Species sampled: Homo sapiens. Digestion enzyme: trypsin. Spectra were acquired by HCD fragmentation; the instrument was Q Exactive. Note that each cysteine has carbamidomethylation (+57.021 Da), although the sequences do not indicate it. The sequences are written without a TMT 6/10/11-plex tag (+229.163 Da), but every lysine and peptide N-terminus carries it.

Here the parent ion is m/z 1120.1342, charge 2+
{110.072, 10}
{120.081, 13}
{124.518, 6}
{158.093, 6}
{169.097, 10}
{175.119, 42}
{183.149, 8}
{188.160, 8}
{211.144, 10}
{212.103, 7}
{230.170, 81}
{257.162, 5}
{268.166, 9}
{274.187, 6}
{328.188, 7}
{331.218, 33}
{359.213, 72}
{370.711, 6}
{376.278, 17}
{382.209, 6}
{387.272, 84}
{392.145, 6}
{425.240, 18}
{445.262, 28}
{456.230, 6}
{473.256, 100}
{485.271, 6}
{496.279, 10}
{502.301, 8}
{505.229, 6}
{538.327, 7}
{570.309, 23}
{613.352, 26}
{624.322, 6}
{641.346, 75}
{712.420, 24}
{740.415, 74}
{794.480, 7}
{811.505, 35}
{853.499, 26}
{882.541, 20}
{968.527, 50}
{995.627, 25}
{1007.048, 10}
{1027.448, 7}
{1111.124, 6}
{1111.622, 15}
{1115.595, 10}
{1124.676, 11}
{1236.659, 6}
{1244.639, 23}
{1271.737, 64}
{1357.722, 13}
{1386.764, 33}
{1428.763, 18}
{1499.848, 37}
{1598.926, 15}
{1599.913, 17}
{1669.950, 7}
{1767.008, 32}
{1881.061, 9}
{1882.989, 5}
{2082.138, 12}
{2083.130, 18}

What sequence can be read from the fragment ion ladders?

Precursor m/z = 1120.1342, charge = 2+, neutral mass = 2238.254 Da.

y fragments, read from the C-terminus, starting with one water and one proton (19.018):
y1 175.119: +156.101 = R
y2 274.187: +99.068 = V
y3 387.272: +113.085 = L/I
y4 502.301: +115.029 = D
y(n) 811.505: +309.204 = a gap, not read here
y(n) 882.541: +71.036 = A
y(n) 995.627: +113.086 = L/I
y(n) 1124.676: +129.049 = E
y(n) 1271.737: +147.061 = F
y(n) 1386.764: +115.027 = D
y(n) 1499.848: +113.084 = L/I
y(n) 1598.926: +99.078 = V
y(n) 1669.950: +71.024 = A
y(n) 1767.008: +97.058 = P
y(n) 1881.061: +114.053 = N
Intact peptide (MH+) less the final y ion: 358.20 = E with the terminal +229.16

b series (read from the N-terminus; start 1.007, a proton):
b1 359.213: +358.206 = E with the terminal +229.16
b2 473.256: +114.043 = N
b3 570.309: +97.053 = P
b4 641.346: +71.037 = A
b5 740.415: +99.069 = V
b6 853.499: +113.084 = L/I
b7 968.527: +115.028 = D
b8 1115.595: +147.068 = F
b9 1244.639: +129.044 = E
b10 1357.722: +113.083 = L/I
b11 1428.763: +71.041 = A

Sequence with mass gaps: ENPAVLDFELA[309.204]DLVR. Read L as L or I.

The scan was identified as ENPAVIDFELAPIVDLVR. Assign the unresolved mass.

The gap of 309.204 is PIV, calculated 309.205.
Total: 2238.246 Da calculated, 2238.254 Da from the precursor.

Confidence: high, 99%
Assignments: immonium F (120.081); y1-NH3+ (158.093); internal PA (169.097); y1+ (175.119); internal PI-CO (183.149); internal PI (211.144); internal NP (212.103); intact tag (230.170); y2-NH3+ (257.162); internal PAV (268.166); y2+ (274.187); internal VID (328.188); a1+ (331.218); b1+ (359.213); internal NPAV (382.209); y3+ (387.272); internal DFE (392.145); internal PIVD (425.240); a2+ (445.262); b2-NH3+ (456.230); b2+ (473.256); y4-NH3+ (485.271); internal PAVID (496.279); y4+ (502.301); internal IDFE (505.229); internal PIVDL (538.327); b3+ (570.309); a4+ (613.352); b4-NH3+ (624.322); b4+ (641.346); a5+ (712.420); b5+ (740.415); y7-NH3+ (794.480); y7+ (811.505); b6+ (853.499); y8+ (882.541); b7+ (968.527); y9+ (995.627); precursor-H2O++ (1111.124); precursor-NH3++ (1111.622); b8+ (1115.595); y10+ (1124.676); b9+ (1244.639); y11+ (1271.737); b10+ (1357.722); y12+ (1386.764); b11+ (1428.763); y13+ (1499.848); y14+ (1598.926); y15+ (1669.950); y16+ (1767.008); y17+ (1881.061)